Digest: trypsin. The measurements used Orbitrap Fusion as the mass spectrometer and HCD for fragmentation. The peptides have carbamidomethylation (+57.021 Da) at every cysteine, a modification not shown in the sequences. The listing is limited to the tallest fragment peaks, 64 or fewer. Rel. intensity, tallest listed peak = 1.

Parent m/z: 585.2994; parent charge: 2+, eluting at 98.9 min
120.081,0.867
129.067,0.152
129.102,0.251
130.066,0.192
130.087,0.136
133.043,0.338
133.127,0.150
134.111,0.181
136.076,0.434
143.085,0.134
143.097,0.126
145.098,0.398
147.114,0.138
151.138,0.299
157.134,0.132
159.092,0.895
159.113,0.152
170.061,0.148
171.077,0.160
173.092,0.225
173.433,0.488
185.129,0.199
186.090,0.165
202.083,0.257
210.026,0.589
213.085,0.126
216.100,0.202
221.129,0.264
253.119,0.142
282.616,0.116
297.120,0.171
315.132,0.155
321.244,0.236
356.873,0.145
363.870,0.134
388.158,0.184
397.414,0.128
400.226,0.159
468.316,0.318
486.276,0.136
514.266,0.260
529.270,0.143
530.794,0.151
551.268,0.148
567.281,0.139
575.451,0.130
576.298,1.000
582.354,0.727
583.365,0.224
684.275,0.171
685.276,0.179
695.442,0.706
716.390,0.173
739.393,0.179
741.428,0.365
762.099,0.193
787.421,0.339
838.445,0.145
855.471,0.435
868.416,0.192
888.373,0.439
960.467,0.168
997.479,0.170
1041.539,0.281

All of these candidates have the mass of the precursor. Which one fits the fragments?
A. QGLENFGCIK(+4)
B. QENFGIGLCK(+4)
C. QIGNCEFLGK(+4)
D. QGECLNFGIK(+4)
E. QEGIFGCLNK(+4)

Candidate D, QGECLNFGIK(+4). Matched b and y fragment ions: 3 for A, 2 for B, 4 for C, 9 for D and 4 for E.

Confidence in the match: 0.99
Fragment assignments: Imm-F 120.08; Imm-C(cam) 133.04; y1-H2O+ 133.13; y1-NH3+ 134.11; y1+ 151.14; b2+ 186.09; b3-H2O+ 297.12; b3+ 315.13; y3+ 321.24; y4+ 468.32; p-H2O++ 576.30; y5+ 582.35; b6-H2O+ 684.28; b6-NH3+ 685.28; y6+ 695.44; y7-NH3+ 838.45; y7+ 855.47; b8-H2O+ 888.37; y9+ 1041.54